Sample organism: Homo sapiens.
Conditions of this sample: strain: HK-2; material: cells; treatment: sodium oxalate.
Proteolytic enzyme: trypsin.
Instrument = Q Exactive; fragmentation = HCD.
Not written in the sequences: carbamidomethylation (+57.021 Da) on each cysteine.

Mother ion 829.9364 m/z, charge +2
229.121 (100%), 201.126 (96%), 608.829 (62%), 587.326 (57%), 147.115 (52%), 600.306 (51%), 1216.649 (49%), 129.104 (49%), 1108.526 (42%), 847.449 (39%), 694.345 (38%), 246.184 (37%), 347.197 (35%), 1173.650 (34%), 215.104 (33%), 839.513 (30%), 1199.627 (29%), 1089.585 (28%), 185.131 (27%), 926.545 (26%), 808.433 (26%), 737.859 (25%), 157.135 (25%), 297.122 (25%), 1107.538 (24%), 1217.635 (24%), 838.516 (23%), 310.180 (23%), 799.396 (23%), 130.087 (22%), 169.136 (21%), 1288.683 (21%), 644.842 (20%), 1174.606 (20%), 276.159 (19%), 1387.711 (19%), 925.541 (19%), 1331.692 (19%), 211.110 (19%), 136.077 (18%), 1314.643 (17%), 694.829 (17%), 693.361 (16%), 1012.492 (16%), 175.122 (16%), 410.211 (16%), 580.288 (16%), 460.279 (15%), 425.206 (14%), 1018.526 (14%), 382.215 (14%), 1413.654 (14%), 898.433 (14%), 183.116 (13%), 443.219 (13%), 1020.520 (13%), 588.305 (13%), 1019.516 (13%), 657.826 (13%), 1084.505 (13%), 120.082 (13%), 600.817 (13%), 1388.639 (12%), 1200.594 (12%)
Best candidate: EVVDPTK(+43.01)CNLLAEK - 0.90
Mass error: +14.3 ppm | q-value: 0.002 | Organism: Bos taurus
Peak annotations:
129.104: y1-H2O
130.087: y1-NH3
147.115: y1
157.135: int. LA-CO
185.131: int. LA
201.126: a2
211.110: b2-H2O
215.104: int. VD
229.121: b2
276.159: y2
310.180: b3-H2O
347.197: y3
425.206: b4-H2O
443.219: b4
460.279: y4
608.829: y10^2
657.826: y11-NH3^2
847.449: y7
1199.627: y10-NH3
1216.649: y10
1314.643: y11-NH3